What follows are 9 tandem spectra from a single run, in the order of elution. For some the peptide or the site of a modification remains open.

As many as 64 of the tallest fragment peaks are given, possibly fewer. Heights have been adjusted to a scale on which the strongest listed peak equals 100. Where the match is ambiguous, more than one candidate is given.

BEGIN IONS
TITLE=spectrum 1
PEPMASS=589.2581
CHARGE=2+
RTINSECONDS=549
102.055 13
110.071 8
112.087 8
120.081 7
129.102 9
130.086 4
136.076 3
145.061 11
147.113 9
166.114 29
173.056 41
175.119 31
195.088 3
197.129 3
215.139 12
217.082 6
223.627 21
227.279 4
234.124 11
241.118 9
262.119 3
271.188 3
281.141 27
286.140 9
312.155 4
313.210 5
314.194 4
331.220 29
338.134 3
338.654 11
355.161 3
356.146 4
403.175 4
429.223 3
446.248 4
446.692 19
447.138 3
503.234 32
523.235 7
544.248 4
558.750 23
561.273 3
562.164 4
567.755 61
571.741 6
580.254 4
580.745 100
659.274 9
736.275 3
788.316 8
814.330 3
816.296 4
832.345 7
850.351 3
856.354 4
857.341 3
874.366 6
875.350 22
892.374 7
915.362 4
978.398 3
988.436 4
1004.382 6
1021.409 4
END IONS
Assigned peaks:
mz,ion
175.119,y1
331.220,y2
446.248,y3
561.273,y4
281.141,y4++
338.654,y5++
403.175,y6++
892.374,y7
446.692,y7++
503.234,y8++
173.056,b1
286.140,b2
313.210,y2-H2O
314.194,y2-NH3
429.223,y3-NH3
544.248,y4-NH3
659.274,y5-NH3
788.316,y6-NH3
874.366,y7-H2O
875.350,y7-NH3
988.436,y8-NH3
355.161,b3-H2O
145.061,a1
580.254,precursor-H2O++
580.745,precursor-NH3++
217.082,int SE
447.138,int SEDD
102.055,E immonium
112.087,R-NH3 immonium
Candidate: (+43.01)-EISEDDDRR, probable, 90%
PTMs: carbamylation on the N-terminus
Precursor mass error: +0.8 ppm

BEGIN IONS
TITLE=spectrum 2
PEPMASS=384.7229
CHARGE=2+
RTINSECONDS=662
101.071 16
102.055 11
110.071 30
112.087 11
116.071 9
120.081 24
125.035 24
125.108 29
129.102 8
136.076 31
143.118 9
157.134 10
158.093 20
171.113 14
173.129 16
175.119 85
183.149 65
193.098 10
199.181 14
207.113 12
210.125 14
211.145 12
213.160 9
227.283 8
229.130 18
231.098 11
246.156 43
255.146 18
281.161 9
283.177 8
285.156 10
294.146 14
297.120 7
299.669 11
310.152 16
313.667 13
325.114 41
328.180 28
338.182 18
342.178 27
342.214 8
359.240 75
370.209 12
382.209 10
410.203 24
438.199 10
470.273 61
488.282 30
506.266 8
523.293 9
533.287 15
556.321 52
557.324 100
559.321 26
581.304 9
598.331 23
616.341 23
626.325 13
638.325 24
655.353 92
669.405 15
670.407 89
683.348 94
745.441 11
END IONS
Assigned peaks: none made
Candidate: unknown

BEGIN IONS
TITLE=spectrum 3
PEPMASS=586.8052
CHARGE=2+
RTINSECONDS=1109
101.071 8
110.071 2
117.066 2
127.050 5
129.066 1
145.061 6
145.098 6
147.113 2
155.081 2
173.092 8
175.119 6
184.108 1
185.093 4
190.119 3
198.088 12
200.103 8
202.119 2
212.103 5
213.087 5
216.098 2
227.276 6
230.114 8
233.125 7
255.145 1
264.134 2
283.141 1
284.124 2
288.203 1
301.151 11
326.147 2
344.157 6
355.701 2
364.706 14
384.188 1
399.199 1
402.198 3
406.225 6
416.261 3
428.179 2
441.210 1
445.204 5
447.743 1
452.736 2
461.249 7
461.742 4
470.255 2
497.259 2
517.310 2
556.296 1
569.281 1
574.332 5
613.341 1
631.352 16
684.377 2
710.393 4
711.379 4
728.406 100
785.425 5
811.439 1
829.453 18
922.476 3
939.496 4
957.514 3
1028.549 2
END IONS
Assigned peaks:
mz,ion
175.119,y1
288.203,y2
416.261,y4
517.310,y5
574.332,y6
631.352,y7
728.406,y8
364.706,y8++
829.453,y9
957.514,y10
1028.549,y11
145.061,b1
216.098,b2
344.157,b3
445.204,b4
613.341,y7-H2O
710.393,y8-H2O
711.379,y8-NH3
355.701,y8-H2O++
811.439,y9-H2O
406.225,y9-H2O++
939.496,y10-H2O
470.255,y10-H2O++
198.088,b2-H2O
326.147,b3-H2O
428.179,b4-NH3
117.066,a1
129.066,int GA
155.081,int PG
200.103,int AQ
202.119,int QT-CO
212.103,int PGG
230.114,int QT
283.141,int AQT-H2O
301.151,int AQT
384.188,int QTPG
441.210,int PGGTGA
101.071,Q immonium
Candidate: (+43.01)-TAQTPGGTGALR, probable, 90%
PTMs: carbamylation on the N-terminus
Precursor mass error: +1.1 ppm

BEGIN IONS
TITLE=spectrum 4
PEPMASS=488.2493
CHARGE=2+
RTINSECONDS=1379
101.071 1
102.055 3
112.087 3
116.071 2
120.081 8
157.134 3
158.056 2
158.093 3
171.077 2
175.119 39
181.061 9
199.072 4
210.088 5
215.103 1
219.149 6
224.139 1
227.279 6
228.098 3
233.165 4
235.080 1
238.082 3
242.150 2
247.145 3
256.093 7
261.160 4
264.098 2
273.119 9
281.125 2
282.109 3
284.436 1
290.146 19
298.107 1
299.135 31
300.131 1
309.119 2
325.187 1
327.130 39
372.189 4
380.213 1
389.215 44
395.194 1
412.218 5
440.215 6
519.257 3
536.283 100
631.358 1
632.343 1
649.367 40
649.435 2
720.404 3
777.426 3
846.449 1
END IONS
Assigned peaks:
mz,ion
175.119,y1
290.146,y2
389.215,y3
536.283,y4
649.367,y5
325.187,y5++
720.404,y6
777.426,y7
846.449,y8
199.072,b2
256.093,b3
327.130,b4
440.215,b5
158.093,y1-NH3
273.119,y2-NH3
372.189,y3-NH3
519.257,y4-NH3
631.358,y5-H2O
632.343,y5-NH3
380.213,y7-H2O++
181.061,b2-H2O
238.082,b3-H2O
309.119,b4-H2O
102.055,a1
171.077,a2
228.098,a3
299.135,a4
412.218,a5
215.103,int VD
219.149,int FV-CO
233.165,int LF-CO
242.150,int GAL
247.145,int FV
261.160,int LF
112.087,R-NH3 immonium
120.081,F immonium
Candidate: ES(-18.01)GALFVDR, likely, 70%; E(-18.01)SGALFVDR, unlikely, 20%
These differ only in where the modification sits.

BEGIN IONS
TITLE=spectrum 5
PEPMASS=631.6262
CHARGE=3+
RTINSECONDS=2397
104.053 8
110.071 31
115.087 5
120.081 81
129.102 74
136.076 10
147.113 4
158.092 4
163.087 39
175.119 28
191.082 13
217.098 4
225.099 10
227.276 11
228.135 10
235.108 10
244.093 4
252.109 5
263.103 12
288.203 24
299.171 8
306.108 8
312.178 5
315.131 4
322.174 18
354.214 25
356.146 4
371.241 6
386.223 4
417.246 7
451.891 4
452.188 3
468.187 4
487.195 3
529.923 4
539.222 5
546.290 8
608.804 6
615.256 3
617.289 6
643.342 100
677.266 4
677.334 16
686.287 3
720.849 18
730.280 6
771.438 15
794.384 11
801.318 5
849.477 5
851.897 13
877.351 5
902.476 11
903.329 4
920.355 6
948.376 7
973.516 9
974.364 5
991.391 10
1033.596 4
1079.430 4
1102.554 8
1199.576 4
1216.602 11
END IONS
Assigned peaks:
mz,ion
175.119,y1
288.203,y2
417.246,y3
546.290,y4
643.342,y5
322.174,y5++
771.438,y6
386.223,y6++
902.476,y7
973.516,y8
1102.554,y9
1216.602,y10
608.804,y10++
677.334,y11++
720.849,y12++
794.384,y13++
529.923,y13+++
851.897,y14++
191.082,b1
306.108,b2
677.266,b5
920.355,b7
991.391,b8
158.092,y1-NH3
1199.576,y10-NH3
903.329,b7-NH3
974.364,b8-NH3
487.195,b8-H2O++
163.087,a1
217.098,int FS-H2O
225.099,int SH
235.108,int FS
244.093,int NE
252.109,int HN
263.103,int DF
315.131,int NEA
356.146,int PEE
452.188,int HNEA
468.187,int SHNE
104.053,M immonium
110.071,H immonium
120.081,F immonium
Candidate: (+43.01)-FDFSHNEAMKPEEIR, probable, 90%
PTMs: carbamylation on the N-terminus
Precursor mass error: +2.4 ppm

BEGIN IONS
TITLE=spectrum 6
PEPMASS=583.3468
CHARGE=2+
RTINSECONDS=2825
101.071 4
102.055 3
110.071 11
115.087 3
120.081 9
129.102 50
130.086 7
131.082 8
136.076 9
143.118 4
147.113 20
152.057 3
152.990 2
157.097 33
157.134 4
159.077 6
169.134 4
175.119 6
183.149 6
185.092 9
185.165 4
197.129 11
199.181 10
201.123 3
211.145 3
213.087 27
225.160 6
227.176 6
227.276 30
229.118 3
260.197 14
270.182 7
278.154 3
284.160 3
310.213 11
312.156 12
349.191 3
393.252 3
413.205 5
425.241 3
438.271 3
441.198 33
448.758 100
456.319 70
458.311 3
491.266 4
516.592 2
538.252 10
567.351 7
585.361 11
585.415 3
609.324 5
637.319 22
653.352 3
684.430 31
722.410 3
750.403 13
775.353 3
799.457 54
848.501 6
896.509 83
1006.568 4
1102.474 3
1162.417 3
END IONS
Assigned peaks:
mz,ion
147.113,y1
260.197,y2
456.319,y4
585.361,y5
684.430,y6
799.457,y7
896.509,y8
448.758,y8++
157.097,b2
270.182,b3
130.086,y1-NH3
567.351,y5-H2O
129.102,a2
169.134,int PV-CO
183.149,int LP-CO
185.092,int PD-CO
197.129,int PV
201.123,int VE-CO
211.145,int LP
213.087,int PD
229.118,int VE
310.213,int VLP
312.156,int PDV
425.241,int VLPD
441.198,int PDVE
538.252,int PDVEP
637.319,int PDVEPV
102.055,E immonium
Candidate: GVLPDVEPVIK, confident, 99%
PTMs: none
Precursor mass error: +3.1 ppm

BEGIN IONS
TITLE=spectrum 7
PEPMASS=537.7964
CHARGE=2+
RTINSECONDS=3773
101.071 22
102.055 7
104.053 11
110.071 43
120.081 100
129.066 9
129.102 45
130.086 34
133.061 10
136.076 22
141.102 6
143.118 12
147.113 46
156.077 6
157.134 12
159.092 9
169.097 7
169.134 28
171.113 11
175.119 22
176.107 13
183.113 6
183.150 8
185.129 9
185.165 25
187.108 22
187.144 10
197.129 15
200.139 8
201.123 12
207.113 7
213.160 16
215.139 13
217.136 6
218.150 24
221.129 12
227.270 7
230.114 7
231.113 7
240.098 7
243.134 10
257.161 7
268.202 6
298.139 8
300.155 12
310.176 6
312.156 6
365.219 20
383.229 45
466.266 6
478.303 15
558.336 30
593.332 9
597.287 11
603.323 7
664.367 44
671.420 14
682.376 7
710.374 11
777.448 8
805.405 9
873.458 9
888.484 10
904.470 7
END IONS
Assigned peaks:
mz,ion
147.113,y1
218.150,y2
365.219,y3
478.303,y4
593.332,y5
664.367,y6
777.448,y7
298.139,b3
597.287,b6
710.374,b7
129.102,y1-H2O
130.086,y1-NH3
200.139,y2-H2O
201.123,y2-NH3
187.108,a2
682.376,a7
300.155,int IAD
120.081,F immonium
Candidate: DVT(-18.01)IADLFAK, possible, 45%; D(-18.01)VTIADLFAK, possible, 40%
These differ only in where the modification sits.

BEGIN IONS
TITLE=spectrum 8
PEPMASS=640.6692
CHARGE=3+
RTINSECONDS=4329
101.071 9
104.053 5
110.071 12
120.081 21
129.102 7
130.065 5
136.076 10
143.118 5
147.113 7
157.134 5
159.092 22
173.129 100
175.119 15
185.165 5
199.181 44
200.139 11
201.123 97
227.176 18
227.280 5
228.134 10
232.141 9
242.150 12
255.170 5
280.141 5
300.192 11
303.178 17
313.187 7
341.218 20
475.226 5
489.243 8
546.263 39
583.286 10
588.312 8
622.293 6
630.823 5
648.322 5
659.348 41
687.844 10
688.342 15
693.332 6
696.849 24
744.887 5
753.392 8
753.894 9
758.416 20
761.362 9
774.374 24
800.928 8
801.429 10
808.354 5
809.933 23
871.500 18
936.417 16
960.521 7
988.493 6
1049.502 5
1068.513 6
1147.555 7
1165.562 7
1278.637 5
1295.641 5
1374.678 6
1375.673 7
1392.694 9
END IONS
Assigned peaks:
mz,ion
175.119,y1
232.141,y2
475.226,y4
588.312,y5
659.348,y6
758.416,y7
871.500,y8
280.141,b2
622.293,b5
693.332,b6
808.354,b7
936.417,b8
1049.502,b9
101.071,Q immonium
110.071,H immonium
Candidate: (+43.01)-HVINDADQIIVALQDGR, probable, 85%
PTMs: carbamylation on the N-terminus
Precursor mass error: -0.2 ppm

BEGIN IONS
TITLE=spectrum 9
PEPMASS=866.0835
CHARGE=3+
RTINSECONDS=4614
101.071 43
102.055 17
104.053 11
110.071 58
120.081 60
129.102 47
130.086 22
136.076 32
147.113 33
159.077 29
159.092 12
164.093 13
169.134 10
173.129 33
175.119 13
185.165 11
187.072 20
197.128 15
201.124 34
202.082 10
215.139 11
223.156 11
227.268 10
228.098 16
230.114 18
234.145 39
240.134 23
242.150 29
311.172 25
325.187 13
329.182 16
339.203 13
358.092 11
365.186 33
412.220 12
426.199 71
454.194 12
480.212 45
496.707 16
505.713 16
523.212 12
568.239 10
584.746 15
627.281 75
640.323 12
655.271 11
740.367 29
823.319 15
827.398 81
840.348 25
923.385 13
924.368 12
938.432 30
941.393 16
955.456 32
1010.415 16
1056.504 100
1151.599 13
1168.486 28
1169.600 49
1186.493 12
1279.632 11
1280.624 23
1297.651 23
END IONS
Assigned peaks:
mz,ion
147.113,y1
234.145,y2
365.186,y3
480.212,y4
627.281,y5
740.367,y6
827.398,y7
955.456,y8
1056.504,y9
1297.651,y11
187.072,b2
454.194,b5
568.239,b6
655.271,b7
840.348,b9
941.393,b10
1186.493,b13
129.102,y1-H2O
130.086,y1-NH3
938.432,y8-NH3
1279.632,y11-H2O
1280.624,y11-NH3
640.323,y11-H2O++
823.319,b9-NH3
923.385,b10-H2O
924.368,b10-NH3
1010.415,b11-H2O
1168.486,b13-H2O
159.077,a2
426.199,a5
173.129,int SL-CO
197.128,int LT-H2O
201.124,int SL
202.082,int NS
215.139,int LT
230.114,int TQ
242.150,int LQ
311.172,int SLQ-H2O
329.182,int SLQ
101.071,Q immonium
104.053,M immonium
120.081,F immonium
Candidate: DAN(-17.03)GINSNATSASLQLTQSIFDMSK, possible, 60%; DANGIN(-17.03)SNATSASLQLTQSIFDMSK, unlikely, 10%
These differ only in where the modification sits.

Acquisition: Peptides were produced with trypsin as the protease. Fragmentation by HCD.